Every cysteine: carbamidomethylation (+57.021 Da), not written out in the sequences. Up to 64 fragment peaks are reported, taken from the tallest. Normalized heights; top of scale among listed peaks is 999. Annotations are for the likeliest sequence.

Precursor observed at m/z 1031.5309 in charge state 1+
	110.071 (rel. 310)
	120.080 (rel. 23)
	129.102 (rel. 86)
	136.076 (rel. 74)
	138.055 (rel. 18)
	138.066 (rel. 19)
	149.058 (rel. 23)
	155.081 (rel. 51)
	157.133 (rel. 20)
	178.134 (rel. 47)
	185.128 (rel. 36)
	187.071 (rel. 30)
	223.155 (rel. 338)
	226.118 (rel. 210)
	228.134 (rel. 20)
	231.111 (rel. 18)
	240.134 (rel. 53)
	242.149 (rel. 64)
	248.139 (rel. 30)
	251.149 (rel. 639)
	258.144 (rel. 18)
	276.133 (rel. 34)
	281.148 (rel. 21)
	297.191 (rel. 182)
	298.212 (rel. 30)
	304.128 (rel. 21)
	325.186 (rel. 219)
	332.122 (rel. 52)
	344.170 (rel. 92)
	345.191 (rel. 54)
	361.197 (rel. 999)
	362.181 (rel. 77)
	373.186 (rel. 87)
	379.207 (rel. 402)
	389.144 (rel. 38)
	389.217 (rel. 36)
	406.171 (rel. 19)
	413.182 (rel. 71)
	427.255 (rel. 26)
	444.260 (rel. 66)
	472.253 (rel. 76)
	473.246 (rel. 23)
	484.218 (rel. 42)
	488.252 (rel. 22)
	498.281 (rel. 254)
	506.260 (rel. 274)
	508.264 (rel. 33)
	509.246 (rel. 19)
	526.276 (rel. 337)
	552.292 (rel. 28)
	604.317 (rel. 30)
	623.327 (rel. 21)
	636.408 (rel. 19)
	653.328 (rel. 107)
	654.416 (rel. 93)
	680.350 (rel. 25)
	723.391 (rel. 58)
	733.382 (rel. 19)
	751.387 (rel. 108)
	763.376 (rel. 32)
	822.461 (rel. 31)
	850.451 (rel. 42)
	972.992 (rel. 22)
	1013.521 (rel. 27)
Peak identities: 110.071: immonium H; 120.080: immonium F; 136.076: immonium Y; 155.081: internal PG; 223.155: a2; 226.118: internal PGA; 228.134: internal GAV; 242.149: internal LQ; 248.139: internal QF-CO; 251.149: b2; 276.133: internal QF; 281.148: y2; 325.186: internal PGAV; 373.186: internal QFP; 379.207: b3; 389.217: internal LQF; 498.281: a4; 506.260: y5; 508.264: b4-H2O; 509.246: b4-NH3; 526.276: b4; 623.327: b5; 653.328: y6; 680.350: b6; 723.391: a7; 733.382: b7-H2O; 751.387: b7; 822.461: a8; 850.451: b8; 1013.521: prec-H2O
Candidates: {"HLQFPGAVY": "firm"}
Mods: none
Precursor mass error: +0.0 ppm
Bonds covered: 7 of 8
Neutral mass: 1030.524 Da
Order not fixed by the main ion series: H1-L2

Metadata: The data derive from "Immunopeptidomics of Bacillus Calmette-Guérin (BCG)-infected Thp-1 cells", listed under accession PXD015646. Experimental condition: organism: Homo sapiens infected with Mycobacterium bovis BCG; strain: THP-1; material: macrophage-like cells (PMA-differentiated); treatment: infection with BCG-GFP; extract: HLA class I-bound peptides (W6/32 immunoprecipitation); fraction: pooled even HPLC fractions. The analysis was done without digesting the sample with a protease. What were the spectra measured on? Orbitrap Fusion Lumos.